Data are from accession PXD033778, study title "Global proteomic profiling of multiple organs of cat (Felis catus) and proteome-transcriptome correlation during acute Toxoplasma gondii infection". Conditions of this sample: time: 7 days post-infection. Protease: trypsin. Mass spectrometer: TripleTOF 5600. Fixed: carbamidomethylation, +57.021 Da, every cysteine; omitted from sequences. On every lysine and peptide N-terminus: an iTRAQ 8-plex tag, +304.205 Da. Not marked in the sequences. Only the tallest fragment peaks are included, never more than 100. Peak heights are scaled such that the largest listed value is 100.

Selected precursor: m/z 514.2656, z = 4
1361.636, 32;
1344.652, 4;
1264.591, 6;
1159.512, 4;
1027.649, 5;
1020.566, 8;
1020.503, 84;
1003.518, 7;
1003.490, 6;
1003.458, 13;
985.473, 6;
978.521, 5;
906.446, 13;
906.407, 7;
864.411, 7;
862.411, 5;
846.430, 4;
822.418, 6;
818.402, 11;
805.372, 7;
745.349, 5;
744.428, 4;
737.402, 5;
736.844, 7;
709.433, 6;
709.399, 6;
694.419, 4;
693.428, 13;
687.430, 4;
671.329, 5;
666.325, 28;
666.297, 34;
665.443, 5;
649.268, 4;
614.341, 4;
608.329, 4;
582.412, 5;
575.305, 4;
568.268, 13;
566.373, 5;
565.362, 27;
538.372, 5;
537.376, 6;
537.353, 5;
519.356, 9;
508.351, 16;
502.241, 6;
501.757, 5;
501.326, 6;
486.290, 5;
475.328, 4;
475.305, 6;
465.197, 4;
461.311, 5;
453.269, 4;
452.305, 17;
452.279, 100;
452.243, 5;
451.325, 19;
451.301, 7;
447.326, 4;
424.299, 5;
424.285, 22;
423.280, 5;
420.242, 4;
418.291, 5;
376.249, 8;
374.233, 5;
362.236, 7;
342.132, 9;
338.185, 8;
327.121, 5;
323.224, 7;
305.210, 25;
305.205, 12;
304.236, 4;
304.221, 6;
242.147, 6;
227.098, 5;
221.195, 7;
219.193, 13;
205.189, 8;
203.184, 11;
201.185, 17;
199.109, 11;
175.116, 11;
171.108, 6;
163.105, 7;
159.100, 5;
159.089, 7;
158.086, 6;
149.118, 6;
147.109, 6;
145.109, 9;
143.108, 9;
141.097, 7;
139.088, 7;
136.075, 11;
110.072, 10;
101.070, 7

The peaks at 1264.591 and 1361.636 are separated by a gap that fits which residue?
The spacing of 97.045 matches proline (P), whose residue mass is 97.053.

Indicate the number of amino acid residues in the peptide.
The peptide is 14 residues long.

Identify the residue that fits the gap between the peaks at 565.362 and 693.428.
For a gap of 128.066, the match is glutamine (Q), with residue mass 128.059.

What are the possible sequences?
FLQPEDPTRPSCFR
Confidence in the match: 0.99

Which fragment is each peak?
imm(Q) (101.070); y1 (175.116); internal PT (199.109); whole tag (305.210); internal PED (342.132); a1 (424.285); b1 (452.279); y3-NH3 (465.197); y8-H2O^2 (501.757); y8-NH3^2 (502.241); a2 (537.376); b2 (565.362); y9^2 (568.268); y5-NH3 (649.268); y5 (666.297); b3 (693.428); y12-NH3^2 (736.844); y12^2 (745.349); y6-NH3 (805.372); y6 (822.418); y7-NH3 (906.407); y8-NH3 (1003.490); y8 (1020.503); y10 (1264.591); y11 (1361.636)

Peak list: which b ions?
b1, b2 and b3.

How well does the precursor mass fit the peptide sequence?
Using the theoretical m/z of 514.2662, one obtains an error of -1.2 ppm.

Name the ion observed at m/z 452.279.
The peak at m/z 452.279 comes from b1, that is, the first residue (F), charge 1+.

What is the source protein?
phosphoribosylformylglycinamidine synthase (PFAS, A0ABI8AJN8), residues 283 to 296.